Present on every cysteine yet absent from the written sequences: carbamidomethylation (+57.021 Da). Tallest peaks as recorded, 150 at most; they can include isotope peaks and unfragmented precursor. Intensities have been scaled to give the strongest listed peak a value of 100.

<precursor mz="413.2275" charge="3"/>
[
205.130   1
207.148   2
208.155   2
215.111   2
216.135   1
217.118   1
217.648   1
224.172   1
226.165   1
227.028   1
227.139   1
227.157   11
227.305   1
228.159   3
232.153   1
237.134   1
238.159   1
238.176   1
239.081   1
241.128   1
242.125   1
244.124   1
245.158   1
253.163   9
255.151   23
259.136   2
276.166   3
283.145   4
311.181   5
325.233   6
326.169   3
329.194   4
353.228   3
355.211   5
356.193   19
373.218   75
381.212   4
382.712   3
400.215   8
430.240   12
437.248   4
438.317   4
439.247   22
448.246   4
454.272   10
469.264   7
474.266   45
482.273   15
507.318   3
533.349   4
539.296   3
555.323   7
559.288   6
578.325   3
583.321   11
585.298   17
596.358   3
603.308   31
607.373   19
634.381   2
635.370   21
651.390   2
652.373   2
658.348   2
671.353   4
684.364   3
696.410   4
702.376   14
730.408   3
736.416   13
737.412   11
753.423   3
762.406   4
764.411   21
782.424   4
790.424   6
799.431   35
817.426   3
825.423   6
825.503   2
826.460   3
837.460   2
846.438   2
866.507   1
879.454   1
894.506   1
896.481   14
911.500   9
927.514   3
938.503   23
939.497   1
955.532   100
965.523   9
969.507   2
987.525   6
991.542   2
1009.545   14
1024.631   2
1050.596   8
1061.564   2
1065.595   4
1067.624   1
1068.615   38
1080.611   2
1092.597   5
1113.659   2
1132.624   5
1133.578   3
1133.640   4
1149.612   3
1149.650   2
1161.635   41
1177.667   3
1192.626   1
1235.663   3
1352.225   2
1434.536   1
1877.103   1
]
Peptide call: not identified
Precursor neutral mass: 1236.661 Da

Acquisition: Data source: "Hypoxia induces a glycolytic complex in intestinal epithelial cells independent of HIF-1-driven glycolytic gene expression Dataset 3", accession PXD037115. The sample was obtained from Homo sapiens. The sample: strain: Caco-2; material: cells. Enzyme: trypsin. For these measurements the instrument was Q Exactive. Peaks come from MaxQuant's processed lists, in which most multiply charged fragments are given as 1+.